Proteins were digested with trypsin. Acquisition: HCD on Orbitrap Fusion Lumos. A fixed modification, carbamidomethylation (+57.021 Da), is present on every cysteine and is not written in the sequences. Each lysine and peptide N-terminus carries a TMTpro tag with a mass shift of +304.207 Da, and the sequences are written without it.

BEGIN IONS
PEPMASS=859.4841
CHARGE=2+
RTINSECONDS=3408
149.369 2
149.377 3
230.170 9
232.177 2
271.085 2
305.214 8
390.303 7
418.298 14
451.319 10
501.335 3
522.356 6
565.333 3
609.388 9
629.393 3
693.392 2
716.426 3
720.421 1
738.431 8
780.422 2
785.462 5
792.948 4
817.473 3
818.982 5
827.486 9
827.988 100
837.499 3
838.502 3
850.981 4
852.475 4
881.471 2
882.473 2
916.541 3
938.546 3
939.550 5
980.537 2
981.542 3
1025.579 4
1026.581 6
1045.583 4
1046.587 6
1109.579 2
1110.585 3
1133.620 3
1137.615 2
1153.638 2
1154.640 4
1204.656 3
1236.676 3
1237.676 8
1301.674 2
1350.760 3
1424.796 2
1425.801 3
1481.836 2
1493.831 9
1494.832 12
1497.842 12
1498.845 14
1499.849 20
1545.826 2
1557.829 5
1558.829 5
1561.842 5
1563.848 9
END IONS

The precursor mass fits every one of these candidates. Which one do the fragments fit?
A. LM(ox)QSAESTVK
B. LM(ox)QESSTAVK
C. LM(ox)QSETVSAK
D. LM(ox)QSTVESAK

Option D.

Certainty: almost certain, 99%
Assigned peaks:
451.319	y_1
522.356	y_2
609.388	y_3
738.431	y_4
837.499	y_5
938.546	y_6
1025.579	y_7
1153.638	y_8
418.298	b_1
565.333	b_2
693.392	b_3
780.422	b_4
881.471	b_5
980.537	b_6
1109.579	b_7
720.421	y_4-H2O
1236.676	y_9-CH4SO
501.335	b_2-CH4SO
629.393	b_3-CH4SO
716.426	b_4-CH4SO
817.473	b_5-CH4SO
916.541	b_6-CH4SO
1045.583	b_7-CH4SO
390.303	a_1
827.486	precursor-CH4SO^2+
305.214	intact tag